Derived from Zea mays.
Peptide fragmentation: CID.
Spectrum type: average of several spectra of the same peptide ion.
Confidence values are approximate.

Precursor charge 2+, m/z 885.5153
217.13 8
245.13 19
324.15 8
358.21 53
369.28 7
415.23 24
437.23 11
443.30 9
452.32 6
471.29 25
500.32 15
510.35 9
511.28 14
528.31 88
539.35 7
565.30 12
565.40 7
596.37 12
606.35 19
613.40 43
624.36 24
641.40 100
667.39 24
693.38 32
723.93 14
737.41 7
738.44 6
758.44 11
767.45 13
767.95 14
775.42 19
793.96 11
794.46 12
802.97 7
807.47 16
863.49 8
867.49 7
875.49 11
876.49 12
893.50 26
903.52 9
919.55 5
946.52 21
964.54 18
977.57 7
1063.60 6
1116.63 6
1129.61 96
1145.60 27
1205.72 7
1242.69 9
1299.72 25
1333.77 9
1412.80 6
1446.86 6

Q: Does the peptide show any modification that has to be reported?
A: The answer is no.

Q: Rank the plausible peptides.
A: MILLGLPEKPLQISAF
Probability correct: 99%
Could also be: none close

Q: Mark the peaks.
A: a2 (217.13) | b2 (245.13) | y3 (324.15) | b3 (358.21) | y4 (437.23) | a4 (443.30) | b4 (471.29) | a5 (500.32) | b5 (528.31) | a6 (613.40) | b6 (641.40) | b12²⁺ (667.39) | int(PEKPLQ) (693.38) | b13²⁺ (723.93) | b14-H2O²⁺ (758.44) | b14²⁺ (767.45) | b14²⁺ isotope (767.95) | y7 (775.42) | b15-H2O²⁺ (793.96) | b15-NH3²⁺ (794.46) | b15²⁺ (802.97) | b8 (867.49) | y8 (903.52) | b9-H2O (977.57) | y10 (1129.61) | b11 (1205.72) | y11 (1242.69) | y12 (1299.72) | b12 (1333.77) | y13 (1412.80) | b13 (1446.86)

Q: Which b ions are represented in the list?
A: b2, b3, b4, b5, b6, b8, b11, b12, b13, b14 and b15.